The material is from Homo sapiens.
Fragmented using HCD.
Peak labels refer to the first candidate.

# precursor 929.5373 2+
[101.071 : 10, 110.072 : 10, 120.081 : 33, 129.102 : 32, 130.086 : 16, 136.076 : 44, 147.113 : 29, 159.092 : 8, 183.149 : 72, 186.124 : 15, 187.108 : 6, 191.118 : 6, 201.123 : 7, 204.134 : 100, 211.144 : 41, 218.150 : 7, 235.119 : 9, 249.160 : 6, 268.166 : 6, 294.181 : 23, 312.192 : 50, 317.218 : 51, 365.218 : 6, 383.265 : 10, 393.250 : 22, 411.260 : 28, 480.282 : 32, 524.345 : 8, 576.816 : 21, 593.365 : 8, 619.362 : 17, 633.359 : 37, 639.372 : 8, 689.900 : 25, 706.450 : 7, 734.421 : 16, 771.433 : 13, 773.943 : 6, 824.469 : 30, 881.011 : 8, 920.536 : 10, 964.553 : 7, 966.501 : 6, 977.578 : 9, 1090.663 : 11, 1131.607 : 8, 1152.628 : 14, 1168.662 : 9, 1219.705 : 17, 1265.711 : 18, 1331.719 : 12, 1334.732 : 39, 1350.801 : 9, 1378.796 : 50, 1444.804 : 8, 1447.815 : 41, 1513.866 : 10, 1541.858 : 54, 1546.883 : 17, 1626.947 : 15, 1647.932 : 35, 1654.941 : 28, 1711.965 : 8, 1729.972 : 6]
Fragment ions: 147.113 = y1 +K | 204.134 = y2 +G | 317.218 = y3 +I | 480.282 = y4 +Y | 593.365 = y5 +L | 706.450 = y6 +L | 977.578 = y8 +RD | 1090.663 = y9 +I | 1219.705 = y10 +E | 1334.732 = y11 +D | 1447.815 = y12 +I | 1546.883 = y13 +V | 773.943 = y13^2+ | 1647.932 = y14 +T | 824.469 = y14^2+ | 881.011 = y15^2+ +I | 211.144 = b2 +PI | 312.192 = b3 +T | 411.260 = b4 +V | 524.345 = b5 +I | 639.372 = b6 +D | 1152.628 = b10 | 576.816 = b10^2+ | 1265.711 = b11 +L | 633.359 = b11^2+ | 1378.796 = b12 +L | 689.900 = b12^2+ | 1541.858 = b13 +Y | 771.433 = b13^2+ | 1654.941 = b14 +I | 1711.965 = b15 +G | 129.102 = y1-H2O | 130.086 = y1-NH3 | 186.124 = y2-H2O | 187.108 = y2-NH3 | 294.181 = b3-H2O | 393.250 = b4-H2O | 183.149 = a2 | 383.265 = a4 | 1350.801 = a12 | 1513.866 = a13 | 1626.947 = a14 | 920.536 = precursor-H2O^2+ | 201.123 = internal TV | 136.076 = imm Y
Candidates, best first:
1) PITVIDEIRDLLYIGK (99%)
PTMs: none
Molecular formula: C86H144N20O25
Precursor mass error: -0.6 ppm
Intensity explained: 86%
Organism: Homo sapiens
Observed mass: 1857.060 Da
Residues the ladder does not order: R9-D10